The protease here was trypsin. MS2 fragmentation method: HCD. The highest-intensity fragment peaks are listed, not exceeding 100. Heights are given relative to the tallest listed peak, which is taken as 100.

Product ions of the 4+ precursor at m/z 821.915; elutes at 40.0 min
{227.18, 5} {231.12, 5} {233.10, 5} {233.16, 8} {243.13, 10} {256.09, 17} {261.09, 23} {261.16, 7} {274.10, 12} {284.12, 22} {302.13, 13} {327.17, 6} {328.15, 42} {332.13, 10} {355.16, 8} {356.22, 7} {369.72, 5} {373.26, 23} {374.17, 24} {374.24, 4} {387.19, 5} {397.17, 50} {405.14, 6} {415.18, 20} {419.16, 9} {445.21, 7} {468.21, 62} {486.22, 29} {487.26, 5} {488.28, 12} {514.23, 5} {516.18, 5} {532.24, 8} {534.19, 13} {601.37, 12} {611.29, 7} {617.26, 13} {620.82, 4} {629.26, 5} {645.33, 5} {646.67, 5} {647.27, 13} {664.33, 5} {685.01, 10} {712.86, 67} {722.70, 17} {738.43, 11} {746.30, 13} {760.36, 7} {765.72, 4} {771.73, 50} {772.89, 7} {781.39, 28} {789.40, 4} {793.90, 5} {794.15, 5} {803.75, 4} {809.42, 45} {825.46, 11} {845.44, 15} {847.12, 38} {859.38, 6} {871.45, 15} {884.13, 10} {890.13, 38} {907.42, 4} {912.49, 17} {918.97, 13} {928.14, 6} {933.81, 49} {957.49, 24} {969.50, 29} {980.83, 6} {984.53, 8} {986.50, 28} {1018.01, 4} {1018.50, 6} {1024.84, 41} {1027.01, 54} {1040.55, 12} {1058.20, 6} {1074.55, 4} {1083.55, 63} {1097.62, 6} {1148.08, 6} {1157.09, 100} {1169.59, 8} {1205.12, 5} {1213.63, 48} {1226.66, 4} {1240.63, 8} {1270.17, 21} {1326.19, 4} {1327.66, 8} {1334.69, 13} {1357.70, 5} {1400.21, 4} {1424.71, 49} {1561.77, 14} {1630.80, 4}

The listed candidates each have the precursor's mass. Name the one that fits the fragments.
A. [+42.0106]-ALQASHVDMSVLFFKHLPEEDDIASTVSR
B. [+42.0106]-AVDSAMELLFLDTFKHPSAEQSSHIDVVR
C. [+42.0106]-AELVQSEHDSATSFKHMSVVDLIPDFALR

(B)
Matched fragment ions of the b and y series: 2 for A, 44 for B and 0 for C.

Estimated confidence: 99%
Interpreted peaks: 227.18 (int(LL)) | 233.10 (int(ME-CO)) | 233.16 (int(LF-CO)) | 243.13 (int(EL)) | 256.09 (int(DSA-H2O)) | 261.09 (int(ME)) | 261.16 (int(LF)) | 274.10 (int(DSA)) | 284.12 (int(VDS-H2O)) | 302.13 (int(VDS)) | 328.15 (b3) | 332.13 (int(AME)) | 356.22 (int(ELL)) | 369.72 (y6++) | 373.26 (y3) | 374.17 (int(MEL)) | 374.24 (int(LLF)) | 387.19 (a4) | 397.17 (b4-H2O) | 405.14 (int(DSAM)) | 415.18 (b4) | 419.16 (int(SAME)) | 445.21 (int(AMEL)) | 468.21 (b5-H2O) | 486.22 (b5) | 487.26 (int(MELL)) | 488.28 (y4) | 601.37 (y5) | 617.26 (b6) | 620.82 (y11++) | 646.67 (y17+++) | 664.33 (y12++) | 685.01 (y18+++) | 712.86 (y13++) | 722.70 (y19+++) | 738.43 (y6) | 746.30 (b7) | 771.73 (y20+++) | 772.89 (y14-NH3++) | 781.39 (y14++) | 809.42 (y21+++) | 825.46 (y7) | 845.44 (y15++) | 847.12 (y22+++) | 859.38 (b8) | 890.13 (y23+++) | 912.49 (y8) | 918.97 (y16++) | 933.81 (y24+++) | 957.49 (y25+++) | 969.50 (y17++) | 986.50 (y26+++) | 1018.01 (y18-H2O++) | 1018.50 (y18-NH3++) | 1024.84 (y27+++) | 1027.01 (y18++) | 1040.55 (y9) | 1074.55 (y19-H2O++) | 1083.55 (y19++) | 1148.08 (y20-H2O++) | 1157.09 (y20++) | 1169.59 (y10) | 1205.12 (y21-NH3++) | 1213.63 (y21++) | 1240.63 (y11) | 1270.17 (y22++) | 1326.19 (y23-NH3++) | 1327.66 (y12) | 1334.69 (y23++) | 1400.21 (y24++) | 1424.71 (y13) | 1561.77 (y14)